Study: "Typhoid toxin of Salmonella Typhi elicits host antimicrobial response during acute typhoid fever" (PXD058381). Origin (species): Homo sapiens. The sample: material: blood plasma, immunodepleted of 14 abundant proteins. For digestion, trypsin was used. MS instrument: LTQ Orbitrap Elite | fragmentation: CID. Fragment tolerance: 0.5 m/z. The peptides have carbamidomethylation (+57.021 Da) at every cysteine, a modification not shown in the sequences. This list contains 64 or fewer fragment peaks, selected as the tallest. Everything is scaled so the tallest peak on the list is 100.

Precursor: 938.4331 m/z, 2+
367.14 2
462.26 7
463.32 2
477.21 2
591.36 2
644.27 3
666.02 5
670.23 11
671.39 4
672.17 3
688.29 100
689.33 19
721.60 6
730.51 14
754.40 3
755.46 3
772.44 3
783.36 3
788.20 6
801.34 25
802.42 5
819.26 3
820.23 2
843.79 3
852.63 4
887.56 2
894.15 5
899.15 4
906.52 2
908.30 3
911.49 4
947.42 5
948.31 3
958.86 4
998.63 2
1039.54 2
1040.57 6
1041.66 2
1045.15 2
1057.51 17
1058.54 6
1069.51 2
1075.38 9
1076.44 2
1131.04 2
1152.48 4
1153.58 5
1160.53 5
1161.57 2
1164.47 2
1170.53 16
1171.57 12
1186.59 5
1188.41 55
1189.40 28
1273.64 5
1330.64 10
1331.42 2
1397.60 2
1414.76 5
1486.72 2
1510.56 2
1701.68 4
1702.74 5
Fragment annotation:
462.26  y4
591.36  y5
688.29  y6
801.34  y7
1057.51  y9
1186.59  y10
1273.64  y11
1330.64  y12
666.02  y12²⁺
730.51  y13²⁺
819.26  b8
947.42  b9
1075.38  b10
1188.41  b11
1701.68  b16
670.23  y6-H2O
783.36  y7-H2O
911.49  y8-H2O
1039.54  y9-H2O
1040.57  y9-NH3
1170.53  b11-H2O
1397.60  b13-NH3
1160.53  a11
463.32  y4 isotope
671.39  y6-H2O isotope
689.33  y6 isotope
802.42  y7 isotope
948.31  b9 isotope
1041.66  y9-NH3 isotope
1076.44  b10 isotope
1171.57  b11-H2O isotope
1189.40  b11 isotope
1702.74  b16 isotope
Hits:
1. ATEDEGSEQKIPEATN(deam)R (90%)
Monoisotopic mass: 1874.8494 Da; Intensity explained: 80%; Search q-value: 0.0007; From protein: Antithrombin-III (SERPINC1, P01008); Position in protein: 62-78; Precursor neutral mass: 1874.852 Da